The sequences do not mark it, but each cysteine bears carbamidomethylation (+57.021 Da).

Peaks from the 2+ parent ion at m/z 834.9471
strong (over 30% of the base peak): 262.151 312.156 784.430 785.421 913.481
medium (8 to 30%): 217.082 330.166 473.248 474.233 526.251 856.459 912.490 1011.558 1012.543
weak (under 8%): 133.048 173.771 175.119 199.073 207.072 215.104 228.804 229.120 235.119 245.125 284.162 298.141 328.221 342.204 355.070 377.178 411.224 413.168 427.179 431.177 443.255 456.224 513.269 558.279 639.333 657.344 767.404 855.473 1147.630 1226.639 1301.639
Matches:
* DTIIDVVGAPLTPN[+0.9840]SR | 99%
Calculated monoisotopic mass: 1667.8730 Da
Mass error: +4.0 ppm
Share of listed intensity explained: 72%
From protein: DNA methyltransferase 1-associated protein 1 (DMAP1, Q9NPF5)
Position in protein: 434-449
Organism: Homo sapiens
Neutral mass: 1667.880 Da
Explained peaks:
262.15: y2
785.42: y7
913.48: y9
312.16: b3-H2O
474.23: y4
1012.54: y10
330.17: b3
856.46: y8
217.08: b2
657.34: b6
215.10: int DV
1226.64: y12
342.20: int IID
175.12: y1
558.28: b5
639.33: b6-H2O
443.26: b4
767.40: y7-H2O
245.13: y2-NH3
456.22: y4-H2O
229.12: int ID
377.18: y3
328.22: int TII
199.07: b2-H2O

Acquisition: The sample material stems from Homo sapiens. Digestion was done with trypsin. MS/MS fragmentation: HCD.